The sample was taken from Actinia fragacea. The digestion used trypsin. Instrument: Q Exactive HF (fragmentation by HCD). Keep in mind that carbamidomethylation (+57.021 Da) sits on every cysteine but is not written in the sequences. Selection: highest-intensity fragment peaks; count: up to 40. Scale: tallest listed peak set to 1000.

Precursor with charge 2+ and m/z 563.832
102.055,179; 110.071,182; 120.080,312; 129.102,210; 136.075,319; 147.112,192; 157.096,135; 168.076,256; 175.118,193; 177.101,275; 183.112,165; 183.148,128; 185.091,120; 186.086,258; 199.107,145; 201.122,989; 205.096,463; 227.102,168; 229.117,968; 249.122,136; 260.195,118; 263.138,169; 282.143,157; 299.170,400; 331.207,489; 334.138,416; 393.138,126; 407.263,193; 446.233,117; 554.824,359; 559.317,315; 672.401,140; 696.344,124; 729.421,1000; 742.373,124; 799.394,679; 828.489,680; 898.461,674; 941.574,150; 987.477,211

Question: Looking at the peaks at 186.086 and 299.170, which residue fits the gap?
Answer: For a gap of 113.084, the match is leucine or isoleucine (L/I), with residue mass 113.084.

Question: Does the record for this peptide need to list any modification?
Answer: The answer is no.

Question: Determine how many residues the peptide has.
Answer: It has 11 residues.

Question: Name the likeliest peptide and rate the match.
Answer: QGIVGIIDGVR - secure, 99%

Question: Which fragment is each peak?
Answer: y1 = 175.118 | y3 = 331.207 | y4 = 446.233 | y5 = 559.317 | y6 = 672.401 | y7 = 729.421 | y8 = 828.489 | y9 = 941.574 | b2 = 186.086 | b3 = 299.170 | b2-H2O = 168.076 | b3-NH3 = 282.143 | precursor-H2O 2+ = 554.824

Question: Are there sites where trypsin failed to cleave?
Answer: Missed cleavages: none.